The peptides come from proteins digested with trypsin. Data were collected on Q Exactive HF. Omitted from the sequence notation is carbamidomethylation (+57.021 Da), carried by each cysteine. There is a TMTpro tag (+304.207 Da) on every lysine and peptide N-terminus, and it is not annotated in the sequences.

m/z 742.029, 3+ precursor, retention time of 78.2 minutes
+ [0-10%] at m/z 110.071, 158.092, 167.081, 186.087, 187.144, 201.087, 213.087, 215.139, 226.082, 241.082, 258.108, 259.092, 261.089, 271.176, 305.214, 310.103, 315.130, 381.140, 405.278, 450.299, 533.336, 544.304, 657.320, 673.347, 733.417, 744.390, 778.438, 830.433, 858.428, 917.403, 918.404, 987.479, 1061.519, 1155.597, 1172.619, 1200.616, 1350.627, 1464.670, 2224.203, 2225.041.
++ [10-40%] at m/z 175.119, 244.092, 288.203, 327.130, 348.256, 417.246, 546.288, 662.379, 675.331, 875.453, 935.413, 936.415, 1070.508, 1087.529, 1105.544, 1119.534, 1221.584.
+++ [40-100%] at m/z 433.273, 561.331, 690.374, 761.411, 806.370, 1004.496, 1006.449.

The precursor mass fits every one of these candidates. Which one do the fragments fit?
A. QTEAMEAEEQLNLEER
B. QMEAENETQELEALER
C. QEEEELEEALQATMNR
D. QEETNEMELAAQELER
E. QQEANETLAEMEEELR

E: QQEANETLAEMEEELR. b and y ions with a match: 3 for A, 3 for B, 2 for C, 4 for D and 16 for E.

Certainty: confident
Peak annotations: 158.092 [y1-NH3]; 175.119 [y1]; 186.087 [int AN]; 187.144 [int TL-CO]; 201.087 [int EA]; 215.139 [int TL]; 226.082 [int NE-H2O]; 241.082 [int EE-H2O]; 244.092 [int NE]; 258.108 [int QE]; 259.092 [int EE]; 261.089 [int EM]; 271.176 [y2-NH3]; 288.203 [y2]; 305.214 [intact tag]; 315.130 [int EAN]; 405.278 [a1]; 417.246 [y3]; 433.273 [b1]; 533.336 [a2]; 544.304 [b2-NH3]; 546.288 [y4]; 561.331 [b2]; 657.320 [y5-H2O]; 662.379 [a3]; 673.347 [b3-NH3]; 675.331 [y5]; 690.374 [b3]; 733.417 [a4]; 744.390 [b4-NH3]; 761.411 [b4]; 806.370 [y6]; 858.428 [b5-NH3]; 875.453 [b5]; 917.403 [y7-H2O]; 935.413 [y7]; 987.479 [b6-NH3]; 1004.496 [b6]; 1006.449 [y8]; 1087.529 [b7-H2O]; 1105.544 [b7]; 1119.534 [y9]; 1200.616 [b8-H2O]